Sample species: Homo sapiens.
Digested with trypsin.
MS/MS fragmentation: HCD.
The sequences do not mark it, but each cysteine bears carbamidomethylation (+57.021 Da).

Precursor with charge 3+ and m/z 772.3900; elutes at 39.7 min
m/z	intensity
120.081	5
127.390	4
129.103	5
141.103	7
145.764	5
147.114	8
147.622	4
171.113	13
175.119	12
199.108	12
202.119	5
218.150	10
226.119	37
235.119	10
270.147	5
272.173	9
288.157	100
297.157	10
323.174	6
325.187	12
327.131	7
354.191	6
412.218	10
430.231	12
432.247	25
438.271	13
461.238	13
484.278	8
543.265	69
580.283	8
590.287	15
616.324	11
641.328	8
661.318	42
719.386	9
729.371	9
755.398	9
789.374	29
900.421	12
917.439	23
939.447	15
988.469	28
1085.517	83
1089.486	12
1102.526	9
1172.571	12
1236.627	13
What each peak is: y1-H2O = 129.103 | y1 = 147.114 | b2 = 171.113 | y2 = 218.150 | int. TAP = 270.147 | int. PAQ = 297.157 | b5-H2O = 412.218 | b5 = 430.231 | y4 = 461.238 | y10 2+ = 543.265 | y5 = 590.287 | y6 = 661.318 | b8 = 755.398 | y7 = 789.374 | y8-NH3 = 900.421 | y8 = 917.439 | y9 = 988.469 | y10 = 1085.517 | y11 = 1172.571
Hits:
1) LGSTAPQ[Deamidated]VLSTSSPAQQAENEAK [0.85]
2) LGSTAPQVLSTSSPAQQAENEAK selected as M+1 [0.10]
Molecular formula: C96H159N27O39 | Monoisotopic mass: 2314.1288 Da | Precursor error: +8.3 ppm | Explained intensity: 52% | Cleavages seen: 13 of 22 | From protein: NSFL1 cofactor p47 (NSFL1C, Q9UNZ2) | Position in protein: 260-282